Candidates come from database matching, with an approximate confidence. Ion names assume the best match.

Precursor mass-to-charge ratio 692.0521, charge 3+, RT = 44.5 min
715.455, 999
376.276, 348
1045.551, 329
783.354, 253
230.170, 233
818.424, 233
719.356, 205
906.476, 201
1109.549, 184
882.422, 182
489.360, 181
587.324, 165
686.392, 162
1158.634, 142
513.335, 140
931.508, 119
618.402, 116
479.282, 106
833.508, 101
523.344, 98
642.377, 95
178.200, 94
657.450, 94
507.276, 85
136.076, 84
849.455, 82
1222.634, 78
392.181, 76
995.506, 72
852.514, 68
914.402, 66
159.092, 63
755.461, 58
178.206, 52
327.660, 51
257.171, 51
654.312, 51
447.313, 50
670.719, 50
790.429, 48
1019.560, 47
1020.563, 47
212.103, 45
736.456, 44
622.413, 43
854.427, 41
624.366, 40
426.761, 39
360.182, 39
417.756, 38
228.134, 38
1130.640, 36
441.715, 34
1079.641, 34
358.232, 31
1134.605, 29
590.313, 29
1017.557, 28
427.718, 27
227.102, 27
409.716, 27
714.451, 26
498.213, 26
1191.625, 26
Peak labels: 376.276 y(1) +K[+229.1629], 489.360 y(2) +I, 618.402 y(3) +E, 715.455 y(4) +P, 358.232 y(4)^2, 852.514 y(5) +H, 426.761 y(5)^2, 1079.641 y(7) +NL, 507.276 b(3) +[+229.1629]-GGY, 654.312 b(4) +M[+15.9949], 783.354 b(5) +E, 882.422 b(6) +V, 995.506 b(7) +I, 1109.549 b(8) +N, 1222.634 b(9) +L, 417.756 y(5)-H2O^2, 590.313 b(4)-CH4SO, 719.356 b(5)-CH4SO, 818.424 b(6)-CH4SO, 931.508 b(7)-CH4SO, 1045.551 b(8)-CH4SO, 1158.634 b(9)-CH4SO, 479.282 a(3), 854.427 a(6), 670.719 prec-CH4SO^3, 227.102 int. PE, 228.134 int. IN, 136.076 Y immonium, 230.170 cleaved tag
Best hit: [+229.1629]-GGYM[+15.9949]EVINLHPEIK[+229.1629] [confident, 99%]
Precursor neutral mass: 2073.134 Da

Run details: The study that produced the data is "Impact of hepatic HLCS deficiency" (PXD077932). organism=Mus musculus. Recorded for this sample: run type: fraction series; material: liver; genotype: Hlcs floxed; time: 24 h fasted; tmt mix: eGFP-injected control and iCre-injected Hlcs liver knockout; fraction: 2. Digest: trypsin. Tandem mass spectra were obtained on Orbitrap Fusion Lumos by means of HCD fragmentation.